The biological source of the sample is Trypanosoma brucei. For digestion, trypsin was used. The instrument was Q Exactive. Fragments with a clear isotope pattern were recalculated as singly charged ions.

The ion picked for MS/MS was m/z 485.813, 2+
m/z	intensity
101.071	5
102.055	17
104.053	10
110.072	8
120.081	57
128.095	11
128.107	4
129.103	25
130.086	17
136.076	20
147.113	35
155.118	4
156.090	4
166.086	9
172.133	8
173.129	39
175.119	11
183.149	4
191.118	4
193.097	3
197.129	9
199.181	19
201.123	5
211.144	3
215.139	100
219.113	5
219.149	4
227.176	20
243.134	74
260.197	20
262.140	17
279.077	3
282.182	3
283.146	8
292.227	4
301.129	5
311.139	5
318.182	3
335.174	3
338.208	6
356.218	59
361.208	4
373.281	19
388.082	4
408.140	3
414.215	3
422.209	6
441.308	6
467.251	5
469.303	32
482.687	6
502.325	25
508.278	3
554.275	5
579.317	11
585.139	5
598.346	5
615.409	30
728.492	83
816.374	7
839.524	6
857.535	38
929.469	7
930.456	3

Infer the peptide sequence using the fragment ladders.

Precursor m/z 485.813, charge 2+, neutral mass 969.611 Da.

The y-ion series, read from the C-terminus, with a start of 19.018 (water plus a proton):
y1 147.113: +128.095 = K
y2 260.197: +113.084 = L/I
y3 373.281: +113.084 = L/I
y4 502.325: +129.044 = E
y5 615.409: +113.084 = L/I
y6 728.492: +113.083 = L/I
y7 857.535: +129.043 = E
From the last y ion to the whole peptide (MH+): 113.08 = L/I

b-ion ladder, read starting at the N-terminus, from a single proton (1.007):
b2 243.134: +242.127 = perhaps E + L/I, or K + N (order unknown)
b3 356.218: +113.084 = L/I
b4 469.303: +113.085 = L/I
b5 598.346: +129.043 = E
Remainder from the last b ion to MH+ minus water: 354.26 = residues left unassigned

So the match is LELIELLK, and its mass works out to 969.611 Da. Caveat: nothing in these steps tells L from I.

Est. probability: 99%
Peaks accounted for: 147.113 y1 | 260.197 y2 | 373.281 y3 | 502.325 y4 | 615.409 y5 | 728.492 y6 | 857.535 y7 | 243.134 b2 | 356.218 b3 | 469.303 b4 | 598.346 b5 | 129.103 y1-H2O | 130.086 y1-NH3 | 839.524 y7-H2O | 338.208 b3-H2O | 215.139 a2 | 441.308 a4 | 199.181 int(LI-CO) | 227.176 int(LI) | 102.055 immonium E